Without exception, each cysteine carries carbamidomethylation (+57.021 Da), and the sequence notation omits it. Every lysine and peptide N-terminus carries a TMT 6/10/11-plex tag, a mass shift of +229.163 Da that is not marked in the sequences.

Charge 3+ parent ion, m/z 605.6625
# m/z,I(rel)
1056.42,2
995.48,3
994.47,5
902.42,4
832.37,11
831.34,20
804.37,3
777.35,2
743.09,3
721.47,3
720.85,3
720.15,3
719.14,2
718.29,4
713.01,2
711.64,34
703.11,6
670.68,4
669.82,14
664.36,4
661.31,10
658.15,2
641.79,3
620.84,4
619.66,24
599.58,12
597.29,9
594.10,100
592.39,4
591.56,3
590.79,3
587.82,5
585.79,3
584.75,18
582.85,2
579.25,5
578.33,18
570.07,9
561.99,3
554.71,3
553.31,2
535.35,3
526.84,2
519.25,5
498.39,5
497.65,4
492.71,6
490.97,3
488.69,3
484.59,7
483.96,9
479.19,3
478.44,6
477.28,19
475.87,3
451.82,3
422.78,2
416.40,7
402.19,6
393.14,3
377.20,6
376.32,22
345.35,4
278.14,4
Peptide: SCIAGIYNETTK
Estimated confidence: confident
Chemical formula: C73[13C]8H133N17[15N]2O25S; Calculated monoisotopic mass: 1813.9650 Da; Precursor mass error: +0.4 ppm; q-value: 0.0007; Protein: Desmoplakin (DSP, P15924); Protein positions: 2258-2269; Protein's organism: Homo sapiens; Precursor neutral mass: 1813.966 Da; Cleavage: one end was not made by the enzyme
Fragment annotation: 376.32 = y1; 377.20 = y1+i; 477.28 = y2; 478.44 = y2+i; 483.96 = y6-18^2; 492.71 = y6^2; 554.71 = b8^2; 578.33 = y3; 579.25 = y3+i; 599.58 = parent-18^3; 619.66 = b9^2; 661.31 = b4; 669.82 = y10^2 or b10^2; 711.64 = b11-18^2; 718.29 = b5; 719.14 = b5+i; 804.37 = y5-17; 831.34 = b6; 832.37 = b6+i; 994.47 = b7; 995.48 = b7+i

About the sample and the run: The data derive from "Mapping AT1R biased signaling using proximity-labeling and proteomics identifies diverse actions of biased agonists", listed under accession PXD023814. The analysed material came from Homo sapiens. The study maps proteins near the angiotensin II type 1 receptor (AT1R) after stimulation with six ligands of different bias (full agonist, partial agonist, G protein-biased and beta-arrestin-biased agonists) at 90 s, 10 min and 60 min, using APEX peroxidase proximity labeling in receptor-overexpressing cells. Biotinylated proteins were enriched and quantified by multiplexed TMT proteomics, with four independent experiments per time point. The sample: material: cells (streptavidin-enriched proximity-labeled proteins); genotype: doxycycline-inducible AT1R-APEX overexpression; extract: biotin-streptavidin enrichment; method: TMT multiplexed labeling, Orbitrap. The peptides come from proteins digested with trypsin. Ion dissociation was performed by CID. Fragment masses are of low resolution, good to about 0.5 m/z.